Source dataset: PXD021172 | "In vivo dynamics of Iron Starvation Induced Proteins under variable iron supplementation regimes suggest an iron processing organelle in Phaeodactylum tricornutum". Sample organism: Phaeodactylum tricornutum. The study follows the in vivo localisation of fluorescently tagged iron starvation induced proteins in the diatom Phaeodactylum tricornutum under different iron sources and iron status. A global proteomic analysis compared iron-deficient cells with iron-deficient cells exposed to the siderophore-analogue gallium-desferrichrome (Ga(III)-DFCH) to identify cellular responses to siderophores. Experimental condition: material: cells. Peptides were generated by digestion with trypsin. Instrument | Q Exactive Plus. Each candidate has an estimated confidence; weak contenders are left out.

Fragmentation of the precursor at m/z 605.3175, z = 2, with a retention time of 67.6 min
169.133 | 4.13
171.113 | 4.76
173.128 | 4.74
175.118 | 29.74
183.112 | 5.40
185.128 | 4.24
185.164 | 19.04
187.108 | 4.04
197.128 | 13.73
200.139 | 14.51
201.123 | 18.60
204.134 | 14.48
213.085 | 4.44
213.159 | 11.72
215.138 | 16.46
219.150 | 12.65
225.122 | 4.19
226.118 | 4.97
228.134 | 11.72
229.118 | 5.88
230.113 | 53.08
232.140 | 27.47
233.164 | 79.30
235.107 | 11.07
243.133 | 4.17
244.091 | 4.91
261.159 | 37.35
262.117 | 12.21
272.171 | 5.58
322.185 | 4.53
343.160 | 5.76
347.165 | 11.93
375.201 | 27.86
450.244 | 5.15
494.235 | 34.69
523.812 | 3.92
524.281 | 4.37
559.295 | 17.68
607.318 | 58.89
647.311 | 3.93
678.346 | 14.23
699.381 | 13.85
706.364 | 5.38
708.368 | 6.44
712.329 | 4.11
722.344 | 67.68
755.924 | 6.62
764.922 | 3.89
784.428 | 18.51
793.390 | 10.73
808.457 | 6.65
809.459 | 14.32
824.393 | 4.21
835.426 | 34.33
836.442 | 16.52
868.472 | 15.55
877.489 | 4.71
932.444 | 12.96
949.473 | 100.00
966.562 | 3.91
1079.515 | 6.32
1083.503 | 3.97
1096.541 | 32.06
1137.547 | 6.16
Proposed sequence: IFNLDLFD[+57.0215]R (confidence 75%) / none of these (confidence 25%)
Annotated peaks:
169.133 | 4.13 = unknown
171.113 | 4.76 = unknown
173.128 | 4.74 = unknown
175.118 | 29.74 = y1+
183.112 | 5.40 = unknown
185.128 | 4.24 = unknown
185.164 | 19.04 = unknown
187.108 | 4.04 = unknown
197.128 | 13.73 = unknown
200.139 | 14.51 = NL-CO internal
201.123 | 18.60 = LD-CO internal
204.134 | 14.48 = unknown
213.085 | 4.44 = unknown
213.159 | 11.72 = unknown
215.138 | 16.46 = unknown
219.150 | 12.65 = unknown
225.122 | 4.19 = unknown
226.118 | 4.97 = unknown
228.134 | 11.72 = NL internal
229.118 | 5.88 = LD internal
230.113 | 53.08 = unknown
232.140 | 27.47 = unknown
233.164 | 79.30 = a2+
235.107 | 11.07 = unknown
243.133 | 4.17 = unknown
244.091 | 4.91 = unknown
261.159 | 37.35 = b2+
262.117 | 12.21 = FN internal
272.171 | 5.58 = unknown
322.185 | 4.53 = unknown
343.160 | 5.76 = NLD internal
347.165 | 11.93 = y2+
375.201 | 27.86 = b3+
450.244 | 5.15 = unknown
494.235 | 34.69 = y3+
523.812 | 3.92 = unknown
524.281 | 4.37 = unknown
559.295 | 17.68 = unknown
607.318 | 58.89 = y4+
647.311 | 3.93 = unknown
678.346 | 14.23 = unknown
699.381 | 13.85 = unknown
706.364 | 5.38 = unknown
708.368 | 6.44 = unknown
712.329 | 4.11 = unknown
722.344 | 67.68 = y5+
755.924 | 6.62 = unknown
764.922 | 3.89 = unknown
784.428 | 18.51 = unknown
793.390 | 10.73 = unknown
808.457 | 6.65 = unknown
809.459 | 14.32 = unknown
824.393 | 4.21 = unknown
835.426 | 34.33 = y6+
836.442 | 16.52 = unknown
868.472 | 15.55 = unknown
877.489 | 4.71 = unknown
932.444 | 12.96 = y7-NH3+
949.473 | 100.00 = y7+
966.562 | 3.91 = unknown
1079.515 | 6.32 = y8-NH3+
1083.503 | 3.97 = unknown
1096.541 | 32.06 = y8+
1137.547 | 6.16 = unknown